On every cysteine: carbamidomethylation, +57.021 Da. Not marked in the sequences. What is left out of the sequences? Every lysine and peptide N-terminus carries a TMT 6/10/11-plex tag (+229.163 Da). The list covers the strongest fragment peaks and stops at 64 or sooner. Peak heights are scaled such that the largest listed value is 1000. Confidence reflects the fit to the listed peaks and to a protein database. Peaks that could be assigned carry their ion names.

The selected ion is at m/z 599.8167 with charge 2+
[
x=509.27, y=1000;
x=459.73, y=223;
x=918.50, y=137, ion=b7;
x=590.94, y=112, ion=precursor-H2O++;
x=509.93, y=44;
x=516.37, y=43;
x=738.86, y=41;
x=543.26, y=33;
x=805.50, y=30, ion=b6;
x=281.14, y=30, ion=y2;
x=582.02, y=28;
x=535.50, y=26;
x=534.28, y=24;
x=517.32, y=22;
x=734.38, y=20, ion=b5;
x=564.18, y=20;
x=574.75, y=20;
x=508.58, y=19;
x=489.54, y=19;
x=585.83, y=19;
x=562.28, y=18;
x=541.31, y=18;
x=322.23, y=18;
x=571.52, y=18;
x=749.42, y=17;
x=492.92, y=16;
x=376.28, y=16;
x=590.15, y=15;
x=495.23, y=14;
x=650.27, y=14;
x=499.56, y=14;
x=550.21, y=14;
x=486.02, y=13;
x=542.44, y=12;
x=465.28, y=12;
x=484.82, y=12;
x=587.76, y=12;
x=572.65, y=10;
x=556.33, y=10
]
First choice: YGVQGALDF (prob. 0.85); alternatively something unlisted (prob. 0.15)
Mods: only the fixed ones | Formula: C53[13C]4H84N11[15N]O16 | Theoretical neutral mass: 1197.6233 Da | Intensity explained: 15% | From protein: Phytanoyl-CoA dioxygenase, peroxisomal (Phyh, P57093) | Position in protein: 312-320 | Protein's organism: Rattus norvegicus | Observed mass: 1197.619 Da | Cleavage: one end was not made by the enzyme | Residues whose order the peaks leave open: Y1-G5, D8-F9

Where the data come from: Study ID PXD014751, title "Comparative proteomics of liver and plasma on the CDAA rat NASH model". Origin (species): Rattus norvegicus. Recorded for this sample: strain: Han Wistar (RjHan:WI); time: 12 weeks on diet; diet: CDAA and CSAA animals mixed in one TMT plex. Digestion was done with trypsin. Instrument: Orbitrap Fusion Lumos (fragmentation by CID). Fragment masses are of low resolution, good to about 0.5 m/z.